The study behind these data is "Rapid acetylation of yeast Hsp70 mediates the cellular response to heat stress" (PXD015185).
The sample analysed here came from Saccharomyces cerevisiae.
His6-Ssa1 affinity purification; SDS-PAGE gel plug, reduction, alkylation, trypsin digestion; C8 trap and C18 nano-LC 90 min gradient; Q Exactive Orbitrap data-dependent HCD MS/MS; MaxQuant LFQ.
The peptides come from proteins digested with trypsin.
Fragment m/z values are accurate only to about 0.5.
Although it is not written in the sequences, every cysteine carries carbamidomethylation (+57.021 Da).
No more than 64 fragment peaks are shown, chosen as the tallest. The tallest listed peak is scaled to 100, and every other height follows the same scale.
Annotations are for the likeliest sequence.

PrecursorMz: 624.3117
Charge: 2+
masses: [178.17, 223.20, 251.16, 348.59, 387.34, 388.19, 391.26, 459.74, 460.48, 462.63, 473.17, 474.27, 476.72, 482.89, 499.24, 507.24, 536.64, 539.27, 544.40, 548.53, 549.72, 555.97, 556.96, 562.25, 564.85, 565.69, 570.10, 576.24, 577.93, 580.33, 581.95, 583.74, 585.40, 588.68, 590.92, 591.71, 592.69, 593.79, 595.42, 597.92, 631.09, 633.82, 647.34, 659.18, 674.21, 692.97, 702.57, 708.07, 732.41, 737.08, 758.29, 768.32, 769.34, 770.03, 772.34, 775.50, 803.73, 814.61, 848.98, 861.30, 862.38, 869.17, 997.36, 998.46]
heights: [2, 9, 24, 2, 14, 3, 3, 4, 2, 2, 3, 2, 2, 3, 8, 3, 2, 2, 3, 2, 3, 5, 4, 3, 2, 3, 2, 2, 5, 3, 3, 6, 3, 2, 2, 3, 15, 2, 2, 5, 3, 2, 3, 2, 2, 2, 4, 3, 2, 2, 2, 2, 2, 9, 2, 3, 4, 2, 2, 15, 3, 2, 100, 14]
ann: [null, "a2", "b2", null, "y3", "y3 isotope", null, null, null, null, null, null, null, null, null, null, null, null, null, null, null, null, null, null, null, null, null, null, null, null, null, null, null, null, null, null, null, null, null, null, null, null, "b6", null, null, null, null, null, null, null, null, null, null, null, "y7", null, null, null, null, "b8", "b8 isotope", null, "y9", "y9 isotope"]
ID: HIPQGNVDPDR
Confidence in the match: very strong, 98%
Modifications: none; Formula: C52H82N18O18; Calculated mass: 1246.6054 Da; Intensity explained: 52%; Backbone bonds with an ion: 4 of 10; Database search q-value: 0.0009; Order not fixed by the main ion series: H1-I2, P3-Q4, G5-N6, V7-D8, P9-R11